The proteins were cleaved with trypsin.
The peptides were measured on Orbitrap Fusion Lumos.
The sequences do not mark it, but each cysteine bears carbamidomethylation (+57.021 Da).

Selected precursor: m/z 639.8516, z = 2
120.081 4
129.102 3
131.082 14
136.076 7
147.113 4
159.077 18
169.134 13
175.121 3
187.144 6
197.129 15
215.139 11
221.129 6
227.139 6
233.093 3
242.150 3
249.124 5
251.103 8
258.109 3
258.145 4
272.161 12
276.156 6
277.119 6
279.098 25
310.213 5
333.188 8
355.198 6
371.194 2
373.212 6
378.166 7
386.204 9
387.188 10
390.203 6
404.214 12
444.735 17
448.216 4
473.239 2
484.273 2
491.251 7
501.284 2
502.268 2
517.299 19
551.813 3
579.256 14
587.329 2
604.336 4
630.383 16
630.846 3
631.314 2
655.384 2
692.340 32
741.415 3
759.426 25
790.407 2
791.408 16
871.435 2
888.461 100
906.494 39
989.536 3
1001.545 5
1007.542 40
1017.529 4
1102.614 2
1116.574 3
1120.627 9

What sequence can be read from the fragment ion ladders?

The precursor appears at m/z 639.8516 with charge 2+; its neutral mass is 1277.689 Da.

y ions, from the C-terminus, starting at water plus a proton (19.018):
y1 147.113: +128.095 = K
y2 276.156: +129.043 = E
y3 404.214: +128.058 = Q
y4 517.299: +113.085 = L/I
y5 630.383: +113.084 = L/I
y6 759.426: +129.043 = E
y7 906.494: +147.068 = F
y8 1007.542: +101.048 = T
y9 1120.627: +113.085 = L/I
From the final y ion to the full peptide (MH+): 158.07 = a mass that would fit A + S, or G + T

The b series is read from the N-terminus and starts from a proton (1.007):
b2 159.077: +158.070 = a mass that would fit A + S, or G + T
b3 272.161: +113.084 = L/I
b4 373.212: +101.051 = T

Result: [gap 158.070]LTFELLQEK, incomplete where a mass is shown. I and L are not distinguished.

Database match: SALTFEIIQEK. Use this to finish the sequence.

158.070 Da is SA, whose residues add up to 158.069.
The whole peptide comes to 1277.687 Da, against 1277.689 measured.

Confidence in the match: 0.99
Matched peaks:
y(1) 147.113
y(2) 276.156
y(3) 404.214
y(4) 517.299
y(5) 630.383
y(6) 759.426
y(7) 906.494
y(8) 1007.542
y(9) 1120.627
b(2) 159.077
b(3) 272.161
b(4) 373.212
y(1)-H2O 129.102
y(2)-H2O 258.145
y(3)-H2O 386.204
y(3)-NH3 387.188
y(6)-H2O 741.415
y(8)-H2O 989.536
y(9)-H2O 1102.614
y(9)-H2O(2+) 551.813
y(10)-H2O(2+) 587.329
b(4)-H2O 355.198
b(5)-H2O 502.268
b(6)-H2O 631.314
a(2) 131.082
prec-H2O(2+) 630.846
int. LT-CO 187.144
int. LT-H2O 197.129
int. LT 215.139
int. TF-CO 221.129
int. IQ 242.150
int. TF 249.124
int. QE 258.109
int. FE 277.119
int. IQE 371.194
int. TFE 378.166
int. FEI 390.203
int. LTFE 491.251
immonium F 120.081